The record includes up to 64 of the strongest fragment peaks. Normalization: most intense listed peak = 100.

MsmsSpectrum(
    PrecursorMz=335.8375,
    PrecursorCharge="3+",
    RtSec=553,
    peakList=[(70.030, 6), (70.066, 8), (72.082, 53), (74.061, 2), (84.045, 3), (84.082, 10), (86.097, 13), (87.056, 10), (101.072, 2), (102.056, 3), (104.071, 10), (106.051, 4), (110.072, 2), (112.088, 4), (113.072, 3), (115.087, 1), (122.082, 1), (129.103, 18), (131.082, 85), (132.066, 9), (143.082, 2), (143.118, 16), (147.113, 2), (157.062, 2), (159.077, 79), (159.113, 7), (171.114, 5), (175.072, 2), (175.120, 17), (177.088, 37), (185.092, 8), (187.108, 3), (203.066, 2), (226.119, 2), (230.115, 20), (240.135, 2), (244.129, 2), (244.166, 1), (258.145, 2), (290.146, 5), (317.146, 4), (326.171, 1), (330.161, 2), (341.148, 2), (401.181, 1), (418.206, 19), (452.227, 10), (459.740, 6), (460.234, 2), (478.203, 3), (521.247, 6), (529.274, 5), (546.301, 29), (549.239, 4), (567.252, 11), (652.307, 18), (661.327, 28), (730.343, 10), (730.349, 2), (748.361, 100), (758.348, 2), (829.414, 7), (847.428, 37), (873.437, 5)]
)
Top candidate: SAVSDKQDR (prob. 99%)
Modified residues: none
Chemical formula: C39H68N14O17
Theoretical neutral mass: 1004.4887 Da
Intensity explained: 69%
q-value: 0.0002
Precursor neutral mass: 1004.491 Da
Residues the ladder does not order: none
Fragment matches:
748.36  y6
131.08  a2
159.08  b2
72.08  imm. V
847.43  y7
546.30  y4
661.33  y5
418.21  y3
175.12  y1
143.12  internal AV-CO
84.08  imm. K-NH3
159.11  internal VS-CO
829.41  y7-H2O
459.74  y8²⁺
529.27  y4-NH3
290.15  y2
171.11  internal AV
112.09  imm. R-NH3
84.05  imm. Q-NH3
187.11  internal VS
175.07  internal SD-CO
101.07  imm. Q
203.07  internal SD
730.35  y6-H2O
258.15  b3
244.13  internal DK
240.14  b3-H2O
330.16  parent-NH3³⁺
401.18  y3-NH3

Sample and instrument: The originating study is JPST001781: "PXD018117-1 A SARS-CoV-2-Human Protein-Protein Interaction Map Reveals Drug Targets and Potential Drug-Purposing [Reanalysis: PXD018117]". Proteins were proteolysed with trypsin. Instrument | Q Exactive Plus.